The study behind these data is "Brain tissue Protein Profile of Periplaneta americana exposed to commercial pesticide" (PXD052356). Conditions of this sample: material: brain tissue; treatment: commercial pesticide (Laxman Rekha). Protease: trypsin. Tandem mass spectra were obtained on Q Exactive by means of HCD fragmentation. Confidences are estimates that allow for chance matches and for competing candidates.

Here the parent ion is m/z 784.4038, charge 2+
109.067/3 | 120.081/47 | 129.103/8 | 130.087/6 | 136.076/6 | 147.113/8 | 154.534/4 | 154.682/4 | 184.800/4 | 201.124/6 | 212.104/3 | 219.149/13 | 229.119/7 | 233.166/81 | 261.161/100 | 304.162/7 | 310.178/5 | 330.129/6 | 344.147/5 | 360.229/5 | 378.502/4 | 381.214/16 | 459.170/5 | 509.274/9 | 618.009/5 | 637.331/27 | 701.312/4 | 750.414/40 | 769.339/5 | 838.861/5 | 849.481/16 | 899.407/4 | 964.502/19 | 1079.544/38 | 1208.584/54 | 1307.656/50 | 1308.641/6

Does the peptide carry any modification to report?
No, there is none to report.

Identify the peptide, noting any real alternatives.
1) LFVEDDVIQQAYK	99%

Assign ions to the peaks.
b2: 261.161
a2: 233.166
y10: 1208.584
y11: 1307.656
immonium F: 120.081
y6: 750.414
y9: 1079.544
y5: 637.331
y8: 964.502
y3: 381.214
y7: 849.481
y4: 509.274
y1: 147.113
y1-H2O: 129.103
internal VE: 229.119
internal DDV: 330.129
y1-NH3: 130.087
immonium Y: 136.076
internal VE-CO: 201.124
internal VED: 344.147
y2: 310.178
b3: 360.229
internal VEDD: 459.170
b6-H2O: 701.312

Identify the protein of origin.
Allergen Cr-PI (ANN_14360, A0ABQ8SW39), residues 144 to 156 (other genes whose proteins hold it: 2).